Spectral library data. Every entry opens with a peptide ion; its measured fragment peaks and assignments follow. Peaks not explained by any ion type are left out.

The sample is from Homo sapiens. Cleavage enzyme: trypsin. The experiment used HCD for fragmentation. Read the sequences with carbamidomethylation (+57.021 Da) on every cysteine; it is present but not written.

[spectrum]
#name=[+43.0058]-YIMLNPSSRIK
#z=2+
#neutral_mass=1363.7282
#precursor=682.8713
mz | intensity (%) | Annotation
:--- | :--- | :---
104.053 | 4 | Imm-M
129.102 | 13 | y1-H2O
130.086 | 6 | y1-NH3
136.076 | 24 | Imm-Y
147.113 | 7 | y1
179.081 | 28 | a1
207.076 | 59 | b1
217.137 | 10 | internal IM-CO
245.132 | 9 | internal IM
292.165 | 6 | a2
320.160 | 100 | b2
344.211 | 4 | y6++
359.175 | 8 | internal MLN
401.232 | 5 | y7++
451.201 | 46 | b3
523.294 | 11 | y9++
564.285 | 9 | b4
579.838 | 8 | y10++
590.365 | 6 | y5
687.415 | 95 | y6
783.445 | 4 | y7-H2O
784.432 | 11 | y7-NH3
801.458 | 71 | y7
897.516 | 8 | y8-NH3
914.542 | 48 | y8
1028.557 | 8 | y9-NH3
1045.583 | 47 | y9
1158.665 | 7 | y10
Confidence: 0.99